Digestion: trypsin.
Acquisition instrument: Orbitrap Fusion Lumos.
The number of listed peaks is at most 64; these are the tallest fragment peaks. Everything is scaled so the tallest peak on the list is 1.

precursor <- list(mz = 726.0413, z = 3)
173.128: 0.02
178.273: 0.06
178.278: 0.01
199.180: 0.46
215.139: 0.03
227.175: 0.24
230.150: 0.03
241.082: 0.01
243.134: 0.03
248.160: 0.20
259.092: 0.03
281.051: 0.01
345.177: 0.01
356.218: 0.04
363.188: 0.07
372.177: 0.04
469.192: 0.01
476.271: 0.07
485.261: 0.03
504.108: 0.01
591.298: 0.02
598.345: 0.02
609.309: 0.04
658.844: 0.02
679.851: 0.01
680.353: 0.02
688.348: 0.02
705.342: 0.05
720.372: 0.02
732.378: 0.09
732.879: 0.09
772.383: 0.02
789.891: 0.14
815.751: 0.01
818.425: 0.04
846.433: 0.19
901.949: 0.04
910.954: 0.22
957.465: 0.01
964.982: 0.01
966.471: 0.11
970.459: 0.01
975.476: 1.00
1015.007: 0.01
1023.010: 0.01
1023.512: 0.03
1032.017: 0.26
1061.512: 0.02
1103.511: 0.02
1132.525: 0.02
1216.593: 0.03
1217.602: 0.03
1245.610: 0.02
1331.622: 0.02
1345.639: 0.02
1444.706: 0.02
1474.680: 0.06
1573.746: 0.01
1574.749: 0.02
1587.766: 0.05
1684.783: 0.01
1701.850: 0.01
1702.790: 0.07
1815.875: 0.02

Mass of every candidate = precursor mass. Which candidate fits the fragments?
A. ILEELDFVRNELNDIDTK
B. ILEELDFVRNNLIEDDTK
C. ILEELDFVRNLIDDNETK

(A)
b and y ions matched: 22 for A, 17 for B and 16 for C.

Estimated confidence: 0.99
Fragment assignments:
| m/z | ion |
|---|---|
| 248.160 | y2 |
| 363.188 | y3 |
| 476.271 | y4 |
| 591.298 | y5 |
| 705.342 | y6 |
| 818.425 | y7 |
| 1061.512 | y9 |
| 1217.602 | y10 |
| 609.309 | y10++ |
| 658.844 | y11++ |
| 732.378 | y12++ |
| 789.891 | y13++ |
| 846.433 | y14++ |
| 910.954 | y15++ |
| 975.476 | y16++ |
| 1032.017 | y17++ |
| 688.348 | y17+++ |
| 227.175 | b2 |
| 356.218 | b3 |
| 485.261 | b4 |
| 598.345 | b5 |
| 679.851 | b11++ |
| 964.982 | b16++ |
| 230.150 | y2-H2O |
| 345.177 | y3-H2O |
| 901.949 | y15-H2O++ |
| 966.471 | y16-H2O++ |
| 1023.010 | y17-H2O++ |
| 1023.512 | y17-NH3++ |
| 199.180 | a2 |
| 720.372 | p-NH3+++ |
| 215.139 | int. LE-CO |
| 241.082 | int. EE-H2O |
| 243.134 | int. LE |
| 259.092 | int. EE |
| 372.177 | int. LEE |
| 680.353 | b11++ iso1 |
| 732.879 | y12++ iso1 |